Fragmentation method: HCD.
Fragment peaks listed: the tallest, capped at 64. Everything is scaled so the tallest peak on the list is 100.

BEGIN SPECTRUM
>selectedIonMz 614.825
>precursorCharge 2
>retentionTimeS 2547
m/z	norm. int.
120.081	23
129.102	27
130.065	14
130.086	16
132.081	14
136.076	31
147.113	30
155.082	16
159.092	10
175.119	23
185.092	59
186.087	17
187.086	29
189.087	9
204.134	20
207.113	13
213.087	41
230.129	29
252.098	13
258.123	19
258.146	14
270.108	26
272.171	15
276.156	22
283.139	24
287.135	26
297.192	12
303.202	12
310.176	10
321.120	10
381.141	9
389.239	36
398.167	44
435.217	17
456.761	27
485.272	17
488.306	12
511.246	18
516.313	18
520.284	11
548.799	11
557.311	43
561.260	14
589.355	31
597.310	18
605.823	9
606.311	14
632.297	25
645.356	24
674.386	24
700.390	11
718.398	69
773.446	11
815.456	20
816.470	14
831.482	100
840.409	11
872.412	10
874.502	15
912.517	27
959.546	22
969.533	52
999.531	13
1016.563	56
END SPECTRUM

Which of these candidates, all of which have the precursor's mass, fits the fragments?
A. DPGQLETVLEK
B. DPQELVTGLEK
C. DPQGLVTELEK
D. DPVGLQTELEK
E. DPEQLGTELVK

Choice A (DPGQLETVLEK). b and y ions matched: 15 for A, 7 for B, 11 for C, 7 for D and 6 for E.

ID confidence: 0.99
Annotation: {"y1-H2O": 129.102, "y1-NH3": 130.086, "y1": 147.113, "int(PG)": 155.082, "a2": 185.092, "int(GQ)": 186.087, "b2": 213.087, "b3-H2O": 252.098, "y2-H2O": 258.146, "b3": 270.108, "y2": 276.156, "int(PGQ)": 283.139, "b4-NH3": 381.141, "y3": 389.239, "b4": 398.167, "y4": 488.306, "b5": 511.246, "y10-NH3^2": 548.799, "y10^2": 557.311, "y5": 589.355, "precursor-H2O^2": 605.823, "precursor-NH3^2": 606.311, "y6-H2O": 700.390, "y6": 718.398, "y7": 831.482, "b8": 840.409, "y8": 959.546, "y9-NH3": 999.531, "y9": 1016.563}